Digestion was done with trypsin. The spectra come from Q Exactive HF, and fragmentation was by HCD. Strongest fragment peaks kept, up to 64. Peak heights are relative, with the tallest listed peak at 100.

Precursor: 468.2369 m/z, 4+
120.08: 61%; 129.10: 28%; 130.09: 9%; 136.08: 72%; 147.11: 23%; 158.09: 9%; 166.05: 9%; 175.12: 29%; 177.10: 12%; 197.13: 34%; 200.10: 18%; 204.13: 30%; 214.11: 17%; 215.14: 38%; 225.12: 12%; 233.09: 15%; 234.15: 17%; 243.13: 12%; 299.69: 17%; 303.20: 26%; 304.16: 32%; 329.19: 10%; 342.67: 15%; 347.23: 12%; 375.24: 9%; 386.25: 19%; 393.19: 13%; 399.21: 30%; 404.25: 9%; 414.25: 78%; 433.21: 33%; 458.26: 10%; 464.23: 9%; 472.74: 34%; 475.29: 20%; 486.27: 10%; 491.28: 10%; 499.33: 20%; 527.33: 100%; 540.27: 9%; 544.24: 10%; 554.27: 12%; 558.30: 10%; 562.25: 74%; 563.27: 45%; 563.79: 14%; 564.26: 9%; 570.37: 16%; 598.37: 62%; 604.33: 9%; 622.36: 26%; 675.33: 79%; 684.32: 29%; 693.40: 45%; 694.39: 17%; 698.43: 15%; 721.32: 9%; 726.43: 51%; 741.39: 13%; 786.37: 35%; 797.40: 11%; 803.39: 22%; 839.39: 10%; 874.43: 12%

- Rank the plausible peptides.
    QRFDHIFYTGNSTVGK - firm

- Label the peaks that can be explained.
  F immonium at 120.08 | y1-H2O at 129.10 | y1-NH3 at 130.09 | Y immonium at 136.08 | y1 at 147.11 | y2 at 204.13 | y3 at 303.20 | b5++ at 342.67 | b6++ at 399.21 | y4 at 404.25 | b7++ at 472.74 | y5 at 491.28 | b8++ at 554.27 | b5 at 684.32 | b6 at 797.40

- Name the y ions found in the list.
  y1, y2, y3, y4 and y5.